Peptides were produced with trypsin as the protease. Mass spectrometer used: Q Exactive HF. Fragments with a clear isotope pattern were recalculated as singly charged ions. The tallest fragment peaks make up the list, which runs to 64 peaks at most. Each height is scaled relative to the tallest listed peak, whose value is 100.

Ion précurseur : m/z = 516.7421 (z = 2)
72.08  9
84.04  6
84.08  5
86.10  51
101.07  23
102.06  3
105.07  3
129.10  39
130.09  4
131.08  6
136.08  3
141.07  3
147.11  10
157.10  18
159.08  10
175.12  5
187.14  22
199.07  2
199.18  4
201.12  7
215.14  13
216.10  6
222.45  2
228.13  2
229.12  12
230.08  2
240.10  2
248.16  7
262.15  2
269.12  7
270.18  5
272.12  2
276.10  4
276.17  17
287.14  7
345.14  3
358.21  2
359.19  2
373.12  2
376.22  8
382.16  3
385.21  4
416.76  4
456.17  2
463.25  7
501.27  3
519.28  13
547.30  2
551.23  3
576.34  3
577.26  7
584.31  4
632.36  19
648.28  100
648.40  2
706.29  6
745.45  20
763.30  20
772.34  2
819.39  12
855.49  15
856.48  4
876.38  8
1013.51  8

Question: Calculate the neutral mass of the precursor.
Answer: (m/z − 1.00728) × 2 = 1031.470 Da.

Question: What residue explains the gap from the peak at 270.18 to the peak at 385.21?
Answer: Between the peaks lies a gap of 115.03, matching aspartate (D), for which the residue mass is 115.03.

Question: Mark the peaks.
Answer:
y1 +R	175.12
y2 +T	276.17
y4 +C(+57.02)D	551.23
y5 +P	648.28
y6 +D	763.30
y6++	382.16
y7 +I	876.38
b2 +GV	157.10
b3 +I	270.18
b4 +D	385.21
a2	129.10
int(ID-CO)	201.12
int(ID)	229.12
int(DPC(+57.02))	373.12
imm. V	72.08
imm. L/I	86.10

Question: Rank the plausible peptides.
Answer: {"GVIDPC(+57.02)DTR": "confident"}

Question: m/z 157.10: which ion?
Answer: That peak, m/z 157.10, is b2: the first 2 residues (GV), charge 1+.

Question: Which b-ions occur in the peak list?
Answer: b2, b3 and b4.

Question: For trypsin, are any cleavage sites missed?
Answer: No missed cleavages.

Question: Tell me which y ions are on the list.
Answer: y1, y2, y4, y5, y6 and y7.